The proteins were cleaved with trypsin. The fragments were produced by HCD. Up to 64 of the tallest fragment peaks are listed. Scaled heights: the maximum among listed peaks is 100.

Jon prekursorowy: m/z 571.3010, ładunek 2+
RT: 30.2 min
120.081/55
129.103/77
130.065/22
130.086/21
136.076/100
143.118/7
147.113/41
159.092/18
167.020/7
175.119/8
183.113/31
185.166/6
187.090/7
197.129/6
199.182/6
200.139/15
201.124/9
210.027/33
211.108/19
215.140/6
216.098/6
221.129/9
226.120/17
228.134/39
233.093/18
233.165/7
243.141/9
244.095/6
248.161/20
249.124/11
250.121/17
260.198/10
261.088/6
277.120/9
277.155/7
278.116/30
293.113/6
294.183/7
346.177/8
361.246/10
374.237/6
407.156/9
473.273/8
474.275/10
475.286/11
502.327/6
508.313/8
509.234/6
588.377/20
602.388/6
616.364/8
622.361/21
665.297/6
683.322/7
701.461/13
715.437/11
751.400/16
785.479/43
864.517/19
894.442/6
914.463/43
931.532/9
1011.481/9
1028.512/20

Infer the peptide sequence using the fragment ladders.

The precursor appears at m/z 571.3010 with charge 2+; its neutral mass is 1140.587 Da.

From a start of water plus a proton (19.018), the y ions read from the C-terminal end:
y1 147.113: +128.095 = K
y2 248.161: +101.048 = T
y3 361.246: +113.085 = L/I
y4 508.313: +147.067 = F
y5 622.361: +114.048 = N
y6 751.400: +129.039 = E
y7 914.463: +163.063 = Y
y8 1028.512: +114.049 = N
Delta mass, final y ion to intact peptide (MH+): 113.08 = L/I

b ions: N-terminus first, starting mass one proton (1.007):
b2 228.134: +227.127 = a gap that could be A + R, or L/I + N, or Q + V
b(n) 894.442: +666.308 = a gap, left open
Spacing between the final b ion and MH+ minus water: 229.14 = a gap that could be K + T

The matched peptide reads LNYENFLTK and has a calculated mass of 1140.582 Da. The mass differences alone cannot distinguish L from I.

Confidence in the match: 99%
Interpreted peaks: Imm-F 120.08; y1-H2O 129.10; y1-NH3 130.09; Imm-Y 136.08; y1 147.11; internal-LT-H2O 197.13; a2 200.14; b2-NH3 211.11; internal-LT 215.14; internal-EN-CO 216.10; b2 228.13; internal-EN 244.10; y2 248.16; internal-NY-CO 250.12; internal-NY 278.12; internal-YE 293.11; y3 361.25; internal-NYE 407.16; y4 508.31; y5 622.36; y6 751.40; b7 894.44; y7 914.46; y8-NH3 1011.48; y8 1028.51